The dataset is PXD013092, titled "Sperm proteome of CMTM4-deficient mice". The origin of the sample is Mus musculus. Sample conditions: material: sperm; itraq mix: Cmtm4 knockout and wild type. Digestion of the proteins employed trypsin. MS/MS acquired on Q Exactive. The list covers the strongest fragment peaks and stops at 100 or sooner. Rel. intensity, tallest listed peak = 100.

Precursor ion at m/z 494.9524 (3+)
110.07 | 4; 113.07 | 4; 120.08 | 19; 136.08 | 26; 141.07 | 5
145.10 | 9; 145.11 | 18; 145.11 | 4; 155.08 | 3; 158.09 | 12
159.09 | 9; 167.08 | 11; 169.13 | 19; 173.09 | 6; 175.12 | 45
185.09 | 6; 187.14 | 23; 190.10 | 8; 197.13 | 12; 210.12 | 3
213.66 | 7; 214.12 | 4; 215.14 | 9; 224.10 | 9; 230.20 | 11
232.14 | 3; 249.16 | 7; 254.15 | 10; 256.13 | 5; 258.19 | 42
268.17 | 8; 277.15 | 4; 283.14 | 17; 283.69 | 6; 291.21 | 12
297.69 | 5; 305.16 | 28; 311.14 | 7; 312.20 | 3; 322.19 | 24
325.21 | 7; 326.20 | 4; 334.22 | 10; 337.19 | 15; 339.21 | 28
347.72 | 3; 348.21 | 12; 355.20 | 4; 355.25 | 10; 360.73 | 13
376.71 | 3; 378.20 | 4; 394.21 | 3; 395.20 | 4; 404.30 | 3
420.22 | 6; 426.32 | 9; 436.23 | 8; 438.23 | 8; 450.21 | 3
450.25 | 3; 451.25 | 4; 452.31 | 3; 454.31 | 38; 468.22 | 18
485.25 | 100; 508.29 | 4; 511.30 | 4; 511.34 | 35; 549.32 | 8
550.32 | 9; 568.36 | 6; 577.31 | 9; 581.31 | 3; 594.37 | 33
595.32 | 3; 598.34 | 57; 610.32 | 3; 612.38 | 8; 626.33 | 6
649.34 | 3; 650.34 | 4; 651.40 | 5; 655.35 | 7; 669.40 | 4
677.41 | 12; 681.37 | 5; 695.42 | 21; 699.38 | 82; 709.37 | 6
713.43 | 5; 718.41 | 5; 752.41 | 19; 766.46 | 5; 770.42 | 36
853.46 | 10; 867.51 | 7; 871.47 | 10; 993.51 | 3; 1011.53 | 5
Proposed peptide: (itraq4)-LPVGTTATLYFR (confidence 99%)
PTMs: an iTRAQ 4-plex tag on the N-terminus; Formula: C67[13C]3H111N16[15N]O18; Backbone bonds with an ion: 11 of 11; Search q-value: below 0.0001; Protein: Very-long-chain enoyl-CoA reductase (Tecr, Q9CY27); Location: 68-79; Taxon: Mus musculus; Residues whose order the peaks leave open: none
Annotated peaks: 120.08 (immonium F); 136.08 (immonium Y); 145.10 (internal-TA-CO); 145.11 (cleaved tag); 155.08 (internal-TA-H2O); 158.09 (y1-NH3); 169.13 (internal-PV-CO); 173.09 (internal-TA); 175.12 (y1); 187.14 (internal-TL-CO); 197.13 (internal-PV); 215.14 (internal-TL); 230.20 (a1); 249.16 (internal-LY-CO); 254.15 (internal-PVG); 258.19 (b1); 277.15 (internal-LY); 283.14 (internal-YF-CO); 305.16 (y2-NH3); 311.14 (internal-YF); 322.19 (y2); 355.20 (internal-PVGT); 355.25 (b2); 376.71 (y6-H2O++); 378.20 (internal-TLY); 426.32 (a3); 454.31 (b3); 468.22 (y3-NH3); 485.25 (y3); 511.34 (b4); 581.31 (y4-NH3); 594.37 (b5-H2O); 598.34 (y4); 612.38 (b5); 681.37 (y5-H2O); 695.42 (b6-H2O); 699.38 (y5); 713.43 (b6); 752.41 (y6-H2O); 766.46 (b7-H2O); 770.42 (y6); 853.46 (y7-H2O); 867.51 (b8-H2O); 871.47 (y7); 1011.53 (y9-H2O)